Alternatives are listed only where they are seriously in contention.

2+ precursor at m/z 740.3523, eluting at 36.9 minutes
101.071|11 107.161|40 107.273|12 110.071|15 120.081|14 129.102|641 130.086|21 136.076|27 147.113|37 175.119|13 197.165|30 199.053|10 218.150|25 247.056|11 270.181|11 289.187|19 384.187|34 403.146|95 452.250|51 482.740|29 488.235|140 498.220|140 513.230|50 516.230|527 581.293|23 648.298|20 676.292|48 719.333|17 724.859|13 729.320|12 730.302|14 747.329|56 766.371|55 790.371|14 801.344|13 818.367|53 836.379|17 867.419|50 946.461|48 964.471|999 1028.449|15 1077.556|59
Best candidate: C(pyrocam)MKIPTGQEYAAK
ID confidence: favoured, 70%
Next best: none close
Precursor neutral mass: 1478.690 Da
Ion assignments: {"y1": 147.113, "y2": 218.150, "y3": 289.187, "y4": 452.250, "y5": 581.293, "y7": 766.371, "y8": 867.419, "y9": 964.471, "y9++": 482.740, "y10": 1077.556, "b3": 403.146, "b4": 516.230, "b9": 1028.449, "y1-H2O": 129.102, "y1-NH3": 130.086, "y9-H2O": 946.461, "b4-H2O": 498.220, "a2": 247.056, "a4": 488.235, "PTGQ internal": 384.187, "PTGQE internal": 513.230, "PTGQEY internal": 676.292, "Q immonium": 101.071, "Y immonium": 136.076}

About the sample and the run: The sample under study is from Homo sapiens. Experimental condition: material: right atrium biopsy; clinical group: mitral valve regurgitation; fraction: 8. The proteins underwent trypsin digestion. Run on Q Exactive, fragmented with HCD.